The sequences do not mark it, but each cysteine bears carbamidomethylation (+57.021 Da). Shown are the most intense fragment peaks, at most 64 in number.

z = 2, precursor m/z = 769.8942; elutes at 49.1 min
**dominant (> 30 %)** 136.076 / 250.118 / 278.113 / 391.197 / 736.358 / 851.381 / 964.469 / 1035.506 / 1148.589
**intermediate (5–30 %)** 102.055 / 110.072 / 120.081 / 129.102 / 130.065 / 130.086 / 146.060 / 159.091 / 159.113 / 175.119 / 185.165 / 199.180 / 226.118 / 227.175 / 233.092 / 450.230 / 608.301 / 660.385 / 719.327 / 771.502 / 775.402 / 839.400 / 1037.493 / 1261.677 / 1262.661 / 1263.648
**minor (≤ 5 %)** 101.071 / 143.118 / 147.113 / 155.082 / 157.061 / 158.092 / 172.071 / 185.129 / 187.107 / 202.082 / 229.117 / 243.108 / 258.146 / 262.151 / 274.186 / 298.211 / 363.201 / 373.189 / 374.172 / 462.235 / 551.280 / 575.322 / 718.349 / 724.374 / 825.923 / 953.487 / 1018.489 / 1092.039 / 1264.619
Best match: NYIIALDQGTTSSR, 0.99
PTMs: none | Formula: C65H107N19O24 | Mass error: +0.1 ppm | Neutral mass: 1537.774 Da
Peak identities:
175.119,y1
262.151,y2
450.230,y4
551.280,y5
608.301,y6
736.358,y7
851.381,y8
964.469,y9
1035.506,y10
1148.589,y11
1261.677,y12
278.113,b2
391.197,b3
575.322,b5
158.092,y1-NH3
718.349,y7-H2O
719.327,y7-NH3
1018.489,y10-NH3
373.189,b3-H2O
374.172,b3-NH3
250.118,a2
363.201,a3
185.129,int(IA)
199.180,int(II-CO)
227.175,int(II)
229.117,int(LD)
298.211,int(IIA)
101.071,immonium Q
136.076,immonium Y

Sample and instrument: Digest: trypsin. Setup: Q Exactive HF, HCD.